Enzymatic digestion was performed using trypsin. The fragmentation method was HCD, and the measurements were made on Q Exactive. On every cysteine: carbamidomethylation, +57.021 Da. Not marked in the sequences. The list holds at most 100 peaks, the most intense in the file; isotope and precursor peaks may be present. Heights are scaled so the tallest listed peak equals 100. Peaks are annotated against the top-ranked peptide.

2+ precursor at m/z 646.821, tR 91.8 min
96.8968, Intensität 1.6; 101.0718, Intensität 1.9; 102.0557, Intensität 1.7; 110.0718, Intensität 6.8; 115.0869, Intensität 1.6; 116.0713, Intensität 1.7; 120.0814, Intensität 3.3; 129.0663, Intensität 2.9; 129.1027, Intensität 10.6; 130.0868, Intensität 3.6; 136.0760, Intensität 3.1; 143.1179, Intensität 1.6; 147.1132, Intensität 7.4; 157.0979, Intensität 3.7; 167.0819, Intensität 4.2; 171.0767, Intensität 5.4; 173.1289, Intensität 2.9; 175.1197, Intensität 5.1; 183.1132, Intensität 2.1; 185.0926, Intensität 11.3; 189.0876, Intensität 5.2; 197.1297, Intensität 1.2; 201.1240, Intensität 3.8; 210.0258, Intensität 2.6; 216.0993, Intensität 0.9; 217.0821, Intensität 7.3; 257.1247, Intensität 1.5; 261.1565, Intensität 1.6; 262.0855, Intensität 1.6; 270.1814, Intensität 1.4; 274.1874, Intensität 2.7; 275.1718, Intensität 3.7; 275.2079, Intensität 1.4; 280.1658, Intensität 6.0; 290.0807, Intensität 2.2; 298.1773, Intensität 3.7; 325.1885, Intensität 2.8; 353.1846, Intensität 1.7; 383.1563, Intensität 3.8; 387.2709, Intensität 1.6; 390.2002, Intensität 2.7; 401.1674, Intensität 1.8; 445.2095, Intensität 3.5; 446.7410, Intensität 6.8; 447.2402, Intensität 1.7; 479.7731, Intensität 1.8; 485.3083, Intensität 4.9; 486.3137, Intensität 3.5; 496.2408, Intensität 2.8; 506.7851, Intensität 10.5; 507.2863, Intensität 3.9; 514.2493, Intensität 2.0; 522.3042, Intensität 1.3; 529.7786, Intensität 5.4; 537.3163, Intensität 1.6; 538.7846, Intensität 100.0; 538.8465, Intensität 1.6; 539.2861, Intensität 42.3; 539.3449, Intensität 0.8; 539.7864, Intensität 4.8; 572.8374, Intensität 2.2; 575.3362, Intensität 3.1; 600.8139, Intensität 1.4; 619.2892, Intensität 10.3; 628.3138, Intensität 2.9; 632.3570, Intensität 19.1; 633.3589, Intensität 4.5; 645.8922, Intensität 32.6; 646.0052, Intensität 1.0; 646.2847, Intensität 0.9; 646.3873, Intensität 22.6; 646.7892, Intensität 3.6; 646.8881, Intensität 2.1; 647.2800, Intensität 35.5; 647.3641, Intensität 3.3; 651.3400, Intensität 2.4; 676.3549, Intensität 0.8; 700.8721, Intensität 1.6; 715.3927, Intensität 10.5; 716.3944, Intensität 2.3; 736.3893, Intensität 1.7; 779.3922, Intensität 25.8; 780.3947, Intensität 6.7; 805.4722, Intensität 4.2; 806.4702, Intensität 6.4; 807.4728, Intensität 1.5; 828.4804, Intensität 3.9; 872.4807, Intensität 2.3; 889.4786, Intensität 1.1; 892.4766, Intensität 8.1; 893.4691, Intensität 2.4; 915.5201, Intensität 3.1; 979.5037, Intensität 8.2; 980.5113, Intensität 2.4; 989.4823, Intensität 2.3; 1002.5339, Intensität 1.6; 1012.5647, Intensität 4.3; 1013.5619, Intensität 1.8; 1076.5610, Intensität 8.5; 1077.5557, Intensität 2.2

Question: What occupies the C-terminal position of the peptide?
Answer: The residue is arginine (R).

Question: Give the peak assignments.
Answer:
175.1197  y1 +R
274.1874  y2 +V
387.2709  y3 +I
575.3362  y5 +GM
632.3570  y6 +G
779.3922  y7 +M[Oxidation]
390.2002  y7^2+
892.4766  y8 +I
446.7410  y8^2+
979.5037  y9 +S
1076.5610  y10 +P
538.7846  y10^2+
217.0821  b2 +TD
401.1674  b4 +PS
514.2493  b5 +I
715.3927  y7-CH4SO
828.4804  y8-CH4SO
1012.5647  y10-CH4SO
506.7851  y10-CH4SO^2+
529.7786  y10-H2O^2+
383.1563  b4-H2O
496.2408  b5-H2O
189.0876  a2
157.0979  internal PS-CO
167.0819  internal PS-H2O
173.1289  internal SI-CO
183.1132  internal SI-H2O
185.0926  internal PS
201.1240  internal SI
262.0855  internal M[Oxidation]GG
280.1658  internal PSI-H2O
298.1773  internal PSI
445.2095  internal PSIM[Oxidation]
447.2402  y8^2+ isotope
507.2863  y10-CH4SO^2+ isotope
539.2861  y10^2+ isotope
539.7864  y10^2+ 2nd isotope
633.3589  y6 isotope
716.3944  y7-CH4SO isotope
780.3947  y7 isotope
980.5113  y9 isotope
1013.5619  y10-CH4SO isotope
1077.5557  y10 isotope

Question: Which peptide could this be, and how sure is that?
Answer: TDPSIM[Oxidation]GGMIVR
Conf.: confident

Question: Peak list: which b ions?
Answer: b2, b4 and b5.